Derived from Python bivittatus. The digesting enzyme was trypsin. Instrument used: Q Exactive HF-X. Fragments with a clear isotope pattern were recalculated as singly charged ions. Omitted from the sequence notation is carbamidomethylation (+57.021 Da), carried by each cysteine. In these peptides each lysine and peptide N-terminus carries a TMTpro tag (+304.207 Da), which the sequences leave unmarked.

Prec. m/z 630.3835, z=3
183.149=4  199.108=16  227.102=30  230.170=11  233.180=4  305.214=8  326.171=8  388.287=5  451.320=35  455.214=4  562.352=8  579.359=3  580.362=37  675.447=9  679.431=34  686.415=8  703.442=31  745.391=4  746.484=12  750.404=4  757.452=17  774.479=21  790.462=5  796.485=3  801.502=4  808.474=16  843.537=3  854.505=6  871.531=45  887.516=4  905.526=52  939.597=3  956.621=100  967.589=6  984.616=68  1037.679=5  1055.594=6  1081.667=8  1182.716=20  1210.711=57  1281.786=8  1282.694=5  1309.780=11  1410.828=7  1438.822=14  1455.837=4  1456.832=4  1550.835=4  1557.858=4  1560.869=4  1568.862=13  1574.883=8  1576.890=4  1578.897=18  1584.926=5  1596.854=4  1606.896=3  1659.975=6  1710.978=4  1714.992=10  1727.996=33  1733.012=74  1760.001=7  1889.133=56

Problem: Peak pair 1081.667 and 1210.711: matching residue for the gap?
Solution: gap=129.044; residue=glutamate (E); residue mass=129.043

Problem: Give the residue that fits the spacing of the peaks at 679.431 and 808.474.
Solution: The gap amounts to 129.043; the matching residue is glutamate (E) at residue mass 129.043.

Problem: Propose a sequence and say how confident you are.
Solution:
1. RLEAPLPEVEK (prob. 0.99)

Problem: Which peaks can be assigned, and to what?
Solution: 199.108 (internal-PE-28); 227.102 (internal-PE); 305.214 (cleaved tag); 326.171 (internal-PEV); 451.320 (y1); 455.214 (internal-PEVE); 562.352 (y2-18); 580.362 (y2); 675.447 (a3); 679.431 (y3); 686.415 (b3-17); 703.442 (b3); 746.484 (a4); 757.452 (b4-17); 774.479 (b4); 790.462 (y4-18); 808.474 (y4); 843.537 (a5); 854.505 (b5-17); 871.531 (b5); 887.516 (y5-18); 905.526 (y5); 956.621 (a6); 967.589 (b6-17); 984.616 (b6); 1081.667 (b7); 1182.716 (a8); 1210.711 (b8); 1281.786 (a9); 1309.780 (b9); 1410.828 (y10-18); 1438.822 (b10); 1889.133 (precursor)

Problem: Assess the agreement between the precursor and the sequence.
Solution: The mass error is +0.4 ppm, as the calculated m/z is 630.3832.

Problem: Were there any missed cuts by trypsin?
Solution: 1 skipped, after R1.

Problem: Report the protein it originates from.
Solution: Titin (TTN, A0A9F5I8Y1), residues 9109 to 9119.